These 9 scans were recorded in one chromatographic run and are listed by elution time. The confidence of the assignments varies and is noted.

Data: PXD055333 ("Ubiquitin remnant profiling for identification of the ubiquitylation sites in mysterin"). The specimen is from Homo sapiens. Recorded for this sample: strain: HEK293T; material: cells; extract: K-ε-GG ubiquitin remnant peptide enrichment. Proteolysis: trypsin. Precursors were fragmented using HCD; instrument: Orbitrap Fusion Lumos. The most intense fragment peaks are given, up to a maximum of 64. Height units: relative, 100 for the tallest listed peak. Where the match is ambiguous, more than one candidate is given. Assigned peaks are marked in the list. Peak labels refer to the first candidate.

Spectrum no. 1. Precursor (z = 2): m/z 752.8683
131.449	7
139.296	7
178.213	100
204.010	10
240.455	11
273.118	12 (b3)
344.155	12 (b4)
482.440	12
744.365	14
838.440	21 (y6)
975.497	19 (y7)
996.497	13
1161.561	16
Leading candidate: TGNAWHSK(gg)NFTK (85%)

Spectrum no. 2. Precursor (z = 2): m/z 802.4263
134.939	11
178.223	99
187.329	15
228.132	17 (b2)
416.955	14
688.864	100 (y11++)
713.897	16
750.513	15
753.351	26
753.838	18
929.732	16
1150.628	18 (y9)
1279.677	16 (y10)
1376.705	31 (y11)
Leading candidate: INPELNQK(gg)GYSVK (70%); INPELNQKGYSVK(gg) (20%)

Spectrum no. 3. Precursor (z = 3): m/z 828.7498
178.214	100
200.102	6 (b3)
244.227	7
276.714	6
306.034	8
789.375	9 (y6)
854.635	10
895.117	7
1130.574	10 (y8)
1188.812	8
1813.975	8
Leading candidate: GAAVDGGKLDVGNAEVK(gg)LEEENR (45%); GAAVDGGK(gg)LDVGNAEVKLEEENR (10%)

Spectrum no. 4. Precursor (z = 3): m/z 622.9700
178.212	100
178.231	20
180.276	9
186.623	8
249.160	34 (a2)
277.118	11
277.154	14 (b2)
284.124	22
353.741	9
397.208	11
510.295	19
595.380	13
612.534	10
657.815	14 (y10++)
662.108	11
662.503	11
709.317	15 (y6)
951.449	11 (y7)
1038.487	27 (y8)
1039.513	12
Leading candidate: LYEFYLSK(gg)C(cam)SESVK (90%)

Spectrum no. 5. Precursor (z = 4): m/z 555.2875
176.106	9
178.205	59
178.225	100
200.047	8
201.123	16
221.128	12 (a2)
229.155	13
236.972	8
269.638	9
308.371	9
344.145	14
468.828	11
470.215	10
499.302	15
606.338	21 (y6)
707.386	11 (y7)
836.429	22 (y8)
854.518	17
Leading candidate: FTDLDLQHVAK(gg)ETGGFVAR (60%)

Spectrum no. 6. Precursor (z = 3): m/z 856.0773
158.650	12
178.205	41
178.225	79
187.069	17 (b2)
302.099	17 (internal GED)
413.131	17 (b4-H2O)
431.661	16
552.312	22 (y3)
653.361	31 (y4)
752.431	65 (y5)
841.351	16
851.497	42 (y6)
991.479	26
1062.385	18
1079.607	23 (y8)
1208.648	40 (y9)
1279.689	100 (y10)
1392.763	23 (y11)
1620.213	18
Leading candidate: (ac)-SGEDEQQEQTIAEDLVVTK(gg)YK (90%)

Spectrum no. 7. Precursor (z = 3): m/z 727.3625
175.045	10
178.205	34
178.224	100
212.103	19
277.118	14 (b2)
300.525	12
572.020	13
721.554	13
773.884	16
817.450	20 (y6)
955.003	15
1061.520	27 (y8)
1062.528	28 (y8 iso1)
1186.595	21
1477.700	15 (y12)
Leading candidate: EFLLSLDDSVDETEAVK(gg)R (60%)

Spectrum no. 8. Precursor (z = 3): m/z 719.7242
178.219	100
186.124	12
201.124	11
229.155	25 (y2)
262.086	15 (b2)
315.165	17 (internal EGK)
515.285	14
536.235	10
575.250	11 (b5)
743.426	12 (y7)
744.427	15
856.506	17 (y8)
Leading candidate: C(cam)TLAEK(gg)LGGSAVISLEGKPL (90%)

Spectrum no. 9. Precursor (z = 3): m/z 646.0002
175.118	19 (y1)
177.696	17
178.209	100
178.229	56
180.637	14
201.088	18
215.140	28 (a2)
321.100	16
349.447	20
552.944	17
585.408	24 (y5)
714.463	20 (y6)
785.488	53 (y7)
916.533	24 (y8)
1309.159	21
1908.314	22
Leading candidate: EIDAEGK(gg)YMAEALLLR (90%)